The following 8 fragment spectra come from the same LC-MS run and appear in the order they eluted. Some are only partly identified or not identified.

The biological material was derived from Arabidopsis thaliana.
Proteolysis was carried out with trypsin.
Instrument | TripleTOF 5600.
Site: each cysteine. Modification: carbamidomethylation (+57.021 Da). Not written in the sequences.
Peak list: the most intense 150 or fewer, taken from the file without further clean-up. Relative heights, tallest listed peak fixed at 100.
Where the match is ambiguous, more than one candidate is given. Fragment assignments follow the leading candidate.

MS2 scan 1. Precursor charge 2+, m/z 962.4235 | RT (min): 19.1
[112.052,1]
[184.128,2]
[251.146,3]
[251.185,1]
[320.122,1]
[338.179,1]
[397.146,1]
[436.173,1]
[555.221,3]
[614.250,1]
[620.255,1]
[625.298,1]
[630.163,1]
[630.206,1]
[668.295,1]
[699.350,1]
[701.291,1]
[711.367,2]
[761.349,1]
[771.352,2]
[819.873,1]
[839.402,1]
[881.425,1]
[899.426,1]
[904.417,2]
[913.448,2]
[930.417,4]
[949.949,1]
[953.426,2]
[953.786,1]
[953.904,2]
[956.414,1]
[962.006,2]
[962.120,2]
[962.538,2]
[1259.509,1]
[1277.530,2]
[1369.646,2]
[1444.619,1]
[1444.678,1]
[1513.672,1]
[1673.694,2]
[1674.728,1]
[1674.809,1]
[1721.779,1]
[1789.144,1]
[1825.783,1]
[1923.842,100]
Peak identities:
m/z 555.221: y5
m/z 668.295: y6 +I
m/z 1673.694: y15
m/z 251.146: b2 +LH
m/z 338.179: b3 +S
m/z 614.250: b5 +EM[Oxidation]
m/z 1369.646: b12
m/z 1513.672: b14 +GS
m/z 899.426: y9-H3PO4
m/z 913.448: precursor-H3PO4++
m/z 930.417: precursor-CH4SO++
m/z 953.426: precursor-H2O++
m/z 953.904: precursor-NH3++
Assignment: LHSEM[Oxidation]IAEEEAIGSS[Phospho]PK 0.85
Elemental formula: C77H127N20O33PS
Theoretical neutral mass: 1922.8333 Da
Precursor mass error: -0.4 ppm
Share of listed intensity explained: 15%
Bond coverage: 6 of 16
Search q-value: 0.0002
Neutral mass: 1922.832 Da

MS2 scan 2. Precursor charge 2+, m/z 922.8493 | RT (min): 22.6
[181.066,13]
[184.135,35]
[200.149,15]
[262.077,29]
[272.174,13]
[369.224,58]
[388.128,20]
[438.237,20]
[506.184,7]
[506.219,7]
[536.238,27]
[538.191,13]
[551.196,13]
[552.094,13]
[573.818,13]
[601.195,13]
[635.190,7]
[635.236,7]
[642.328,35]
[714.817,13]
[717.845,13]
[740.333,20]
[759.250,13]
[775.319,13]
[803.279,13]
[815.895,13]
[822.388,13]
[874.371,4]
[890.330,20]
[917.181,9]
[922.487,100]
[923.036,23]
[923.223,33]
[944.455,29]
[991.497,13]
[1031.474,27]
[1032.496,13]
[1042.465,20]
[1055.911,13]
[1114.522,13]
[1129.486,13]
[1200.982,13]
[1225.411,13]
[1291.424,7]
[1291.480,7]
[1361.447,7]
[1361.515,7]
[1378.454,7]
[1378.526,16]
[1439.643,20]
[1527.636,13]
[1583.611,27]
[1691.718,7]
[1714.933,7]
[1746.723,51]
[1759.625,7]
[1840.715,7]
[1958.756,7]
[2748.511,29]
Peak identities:
m/z 272.174: y2 +PR
m/z 369.224: y3 +P
m/z 1129.486: y10
m/z 1583.611: y14
m/z 803.279: b7
m/z 642.328: y6-H3PO4
m/z 944.455: y9-H3PO4
m/z 1031.474: y10-H3PO4
m/z 714.817: y13-H3PO4++
m/z 388.128: b4-H2O
m/z 551.196: b5-H2O
m/z 1291.480: b12-H2O
m/z 1378.526: b13-H3PO4
Assignment: NM[Oxidation]GSYM[Oxidation]SSSQGFS[Phospho]PPR 0.75 or NM[Oxidation]GSYM[Oxidation]SSS[Phospho]QGFSPPR 0.10
The doubt is over which residue is modified.
Neutral mass: 1843.684 Da

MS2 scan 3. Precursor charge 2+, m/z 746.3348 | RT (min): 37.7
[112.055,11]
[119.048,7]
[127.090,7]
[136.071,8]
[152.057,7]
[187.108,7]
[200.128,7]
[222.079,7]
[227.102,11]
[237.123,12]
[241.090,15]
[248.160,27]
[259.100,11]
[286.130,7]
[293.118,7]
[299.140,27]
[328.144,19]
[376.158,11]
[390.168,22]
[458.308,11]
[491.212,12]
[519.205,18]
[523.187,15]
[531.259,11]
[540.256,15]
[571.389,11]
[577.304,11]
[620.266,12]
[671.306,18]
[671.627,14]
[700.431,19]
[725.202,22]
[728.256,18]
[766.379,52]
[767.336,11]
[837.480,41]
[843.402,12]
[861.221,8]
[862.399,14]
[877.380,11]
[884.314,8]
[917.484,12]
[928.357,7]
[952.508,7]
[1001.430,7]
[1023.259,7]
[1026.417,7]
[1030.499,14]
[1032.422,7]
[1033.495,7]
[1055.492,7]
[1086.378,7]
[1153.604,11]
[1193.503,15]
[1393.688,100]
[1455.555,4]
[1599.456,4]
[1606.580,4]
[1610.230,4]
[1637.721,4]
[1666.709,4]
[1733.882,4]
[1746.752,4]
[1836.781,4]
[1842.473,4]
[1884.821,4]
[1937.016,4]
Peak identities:
m/z 458.308: y4
m/z 571.389: y5 +L
m/z 700.431: y6 +E
m/z 837.480: y7 +H
m/z 952.508: y8 +D
m/z 1153.604: y10 +SN
m/z 577.304: y10++
m/z 241.090: b3-H3PO4
Assignment: GNS[Phospho]SNDHELGILR 0.70 or GNSS[Phospho]NDHELGILR 0.15
The doubt is over which residue is modified.
Neutral mass: 1490.655 Da

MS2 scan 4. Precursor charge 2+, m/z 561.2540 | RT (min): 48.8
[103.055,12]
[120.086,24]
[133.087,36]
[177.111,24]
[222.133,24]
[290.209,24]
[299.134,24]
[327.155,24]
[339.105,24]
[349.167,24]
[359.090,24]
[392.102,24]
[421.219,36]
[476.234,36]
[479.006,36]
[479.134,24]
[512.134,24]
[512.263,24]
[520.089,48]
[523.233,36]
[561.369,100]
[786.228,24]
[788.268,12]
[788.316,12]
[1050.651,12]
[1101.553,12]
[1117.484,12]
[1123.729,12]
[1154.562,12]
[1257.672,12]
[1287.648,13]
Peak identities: no assignments
Assignment: no confident match
Neutral mass: 1120.493 Da

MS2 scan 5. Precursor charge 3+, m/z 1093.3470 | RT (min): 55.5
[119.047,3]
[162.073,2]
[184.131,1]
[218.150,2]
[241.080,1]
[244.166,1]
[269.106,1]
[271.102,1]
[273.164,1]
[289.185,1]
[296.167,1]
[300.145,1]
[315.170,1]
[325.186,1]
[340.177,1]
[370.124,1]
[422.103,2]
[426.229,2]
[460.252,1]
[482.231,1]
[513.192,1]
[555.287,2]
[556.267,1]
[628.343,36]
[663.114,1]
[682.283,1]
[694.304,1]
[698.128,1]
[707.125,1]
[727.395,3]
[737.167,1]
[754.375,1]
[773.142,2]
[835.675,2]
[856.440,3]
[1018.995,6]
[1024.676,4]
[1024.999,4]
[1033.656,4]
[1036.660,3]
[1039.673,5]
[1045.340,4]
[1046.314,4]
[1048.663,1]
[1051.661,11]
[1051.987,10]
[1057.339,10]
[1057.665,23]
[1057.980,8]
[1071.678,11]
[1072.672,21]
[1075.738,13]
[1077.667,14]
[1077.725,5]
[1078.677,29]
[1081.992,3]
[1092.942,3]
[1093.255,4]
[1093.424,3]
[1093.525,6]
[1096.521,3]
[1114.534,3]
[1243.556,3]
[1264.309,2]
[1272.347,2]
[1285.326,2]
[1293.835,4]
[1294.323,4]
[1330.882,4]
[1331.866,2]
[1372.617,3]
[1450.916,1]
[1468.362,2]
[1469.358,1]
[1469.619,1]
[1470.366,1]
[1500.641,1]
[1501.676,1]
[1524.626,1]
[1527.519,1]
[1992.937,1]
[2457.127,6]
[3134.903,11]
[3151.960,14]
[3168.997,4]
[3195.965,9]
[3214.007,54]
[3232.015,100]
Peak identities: no assignments
Assignment: none found
Neutral mass: 3277.019 Da

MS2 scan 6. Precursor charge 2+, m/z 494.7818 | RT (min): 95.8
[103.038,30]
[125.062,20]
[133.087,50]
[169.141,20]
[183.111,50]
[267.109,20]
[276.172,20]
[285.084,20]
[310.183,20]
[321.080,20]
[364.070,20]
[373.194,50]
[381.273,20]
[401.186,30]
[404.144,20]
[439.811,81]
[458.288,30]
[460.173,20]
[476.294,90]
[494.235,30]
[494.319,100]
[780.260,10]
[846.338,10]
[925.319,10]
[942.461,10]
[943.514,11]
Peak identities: no assignments
Assignment: unknown
Neutral mass: 987.549 Da

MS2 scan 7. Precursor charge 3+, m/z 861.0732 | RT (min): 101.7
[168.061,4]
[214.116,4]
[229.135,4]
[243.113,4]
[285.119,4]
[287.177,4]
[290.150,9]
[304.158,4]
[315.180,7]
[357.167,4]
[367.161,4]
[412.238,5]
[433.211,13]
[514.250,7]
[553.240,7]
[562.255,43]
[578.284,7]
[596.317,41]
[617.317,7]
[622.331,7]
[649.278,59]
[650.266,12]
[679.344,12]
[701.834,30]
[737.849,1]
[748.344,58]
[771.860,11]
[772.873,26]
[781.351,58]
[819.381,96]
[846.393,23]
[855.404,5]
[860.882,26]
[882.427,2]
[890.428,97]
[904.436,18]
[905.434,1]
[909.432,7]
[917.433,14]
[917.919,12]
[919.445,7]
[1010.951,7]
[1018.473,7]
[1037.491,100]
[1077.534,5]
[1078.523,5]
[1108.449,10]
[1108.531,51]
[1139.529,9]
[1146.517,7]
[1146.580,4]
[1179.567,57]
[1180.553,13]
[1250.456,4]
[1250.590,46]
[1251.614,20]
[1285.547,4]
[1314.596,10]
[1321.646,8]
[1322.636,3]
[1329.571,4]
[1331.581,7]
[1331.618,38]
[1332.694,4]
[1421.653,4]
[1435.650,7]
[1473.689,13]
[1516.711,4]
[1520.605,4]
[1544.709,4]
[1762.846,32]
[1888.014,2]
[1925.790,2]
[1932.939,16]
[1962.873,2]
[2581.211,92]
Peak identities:
m/z 304.158: y2 +ER
m/z 433.211: y3 +E
m/z 562.255: y4 +E
m/z 649.278: y5 +S
m/z 748.344: y6 +V
m/z 819.381: y7 +A
m/z 890.428: y8 +A
m/z 1037.491: y9 +F
m/z 1108.531: y10 +A
m/z 1179.567: y11 +A
m/z 1250.590: y12 +A
m/z 1321.646: y13 +A
m/z 315.180: b3 +RSA
m/z 412.238: b4 +P
m/z 904.436: b8
m/z 1018.473: b9 +N
m/z 1146.517: b10 +Q
m/z 1331.618: b12 +NA
m/z 701.834: b13++ +A
m/z 1473.689: b14 +A
m/z 1544.709: b15 +A
m/z 772.873: b15++
m/z 846.393: b16++ +F
m/z 1762.846: b17 +A
m/z 917.433: b18++ +A
m/z 1932.939: b19 +V
m/z 1139.529: b22++ +SEE
m/z 596.317: b6-H3PO4
m/z 1314.596: b12-NH3
m/z 617.317: b12-H3PO4++
m/z 855.404: precursor-NH3+++
m/z 2581.211: precursor
m/z 290.150: AAF internal
m/z 905.434: b8 iso1
Assignment: RSAPTT[Phospho]PINQNAAAAFAAVSEEER 0.60 or RSAPT[Phospho]TPINQNAAAAFAAVSEEER 0.40
The doubt is over which residue is modified.
Neutral mass: 2580.198 Da

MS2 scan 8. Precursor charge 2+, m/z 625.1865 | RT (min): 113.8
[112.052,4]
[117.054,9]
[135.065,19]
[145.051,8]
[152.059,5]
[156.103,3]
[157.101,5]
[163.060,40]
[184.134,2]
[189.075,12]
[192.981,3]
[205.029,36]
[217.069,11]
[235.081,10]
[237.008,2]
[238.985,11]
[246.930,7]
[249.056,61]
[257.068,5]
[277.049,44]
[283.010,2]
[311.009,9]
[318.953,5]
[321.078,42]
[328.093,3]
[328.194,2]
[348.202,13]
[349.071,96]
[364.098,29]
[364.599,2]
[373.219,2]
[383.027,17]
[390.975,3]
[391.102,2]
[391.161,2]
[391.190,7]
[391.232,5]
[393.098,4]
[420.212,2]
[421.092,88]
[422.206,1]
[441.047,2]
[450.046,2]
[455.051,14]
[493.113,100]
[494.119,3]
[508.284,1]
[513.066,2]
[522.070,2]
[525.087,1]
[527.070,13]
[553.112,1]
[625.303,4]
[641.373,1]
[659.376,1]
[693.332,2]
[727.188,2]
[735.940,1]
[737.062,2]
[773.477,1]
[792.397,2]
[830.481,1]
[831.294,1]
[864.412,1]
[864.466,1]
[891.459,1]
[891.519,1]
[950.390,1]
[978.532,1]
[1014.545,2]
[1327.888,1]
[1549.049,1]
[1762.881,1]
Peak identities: no assignments
Assignment: unknown
Neutral mass: 1248.358 Da